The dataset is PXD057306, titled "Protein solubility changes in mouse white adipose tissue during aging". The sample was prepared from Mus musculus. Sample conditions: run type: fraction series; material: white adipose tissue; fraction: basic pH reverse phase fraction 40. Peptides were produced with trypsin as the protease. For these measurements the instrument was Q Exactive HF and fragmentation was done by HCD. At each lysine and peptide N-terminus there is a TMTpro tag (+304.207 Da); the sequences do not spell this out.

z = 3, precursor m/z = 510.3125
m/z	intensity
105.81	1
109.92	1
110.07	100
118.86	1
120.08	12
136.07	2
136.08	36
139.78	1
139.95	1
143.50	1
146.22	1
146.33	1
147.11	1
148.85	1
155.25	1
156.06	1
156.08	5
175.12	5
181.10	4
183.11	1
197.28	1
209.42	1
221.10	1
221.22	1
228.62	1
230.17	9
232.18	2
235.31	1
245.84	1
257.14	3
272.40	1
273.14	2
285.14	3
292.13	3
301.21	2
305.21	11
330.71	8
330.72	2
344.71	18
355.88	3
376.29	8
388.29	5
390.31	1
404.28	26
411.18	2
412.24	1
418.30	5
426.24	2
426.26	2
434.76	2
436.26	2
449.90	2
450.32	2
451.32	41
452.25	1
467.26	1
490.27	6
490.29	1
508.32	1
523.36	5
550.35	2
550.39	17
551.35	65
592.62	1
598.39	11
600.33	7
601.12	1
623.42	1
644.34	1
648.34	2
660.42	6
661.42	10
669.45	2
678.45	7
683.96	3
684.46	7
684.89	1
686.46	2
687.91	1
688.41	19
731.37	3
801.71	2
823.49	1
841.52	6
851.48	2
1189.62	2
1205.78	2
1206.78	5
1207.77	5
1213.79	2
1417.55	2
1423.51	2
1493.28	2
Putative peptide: VFHYQVK
Reliability: secure, 99%
Modified residues: only the fixed ones | Formula: C61[13C]14H115N13[15N]4O16 | Monoisotopic mass: 1527.9059 Da | Intensity explained: 71% | Cleavages seen: 6 of 6 | Protein: Lipoprotein lipase (Lpl, P11152) | Organism: Mus musculus | Measured neutral mass: 1527.916 Da
Peaks accounted for: imm. H (110.07), imm. F (120.08), imm. Y (136.08), int. FH-CO (257.14), int. FH (285.14), int. YQ (292.13), intact tag (305.21), b3²⁺ (344.71), a1 (376.29), b1 (404.28), b4²⁺ (426.24), y1 (451.32), b5²⁺ (490.27), a2 (523.36), y2 (550.39), b2 (551.35), a3 (660.42), y3-NH3 (661.42), y3 (678.45), b3 (688.41), y4 (841.52), b4 (851.48)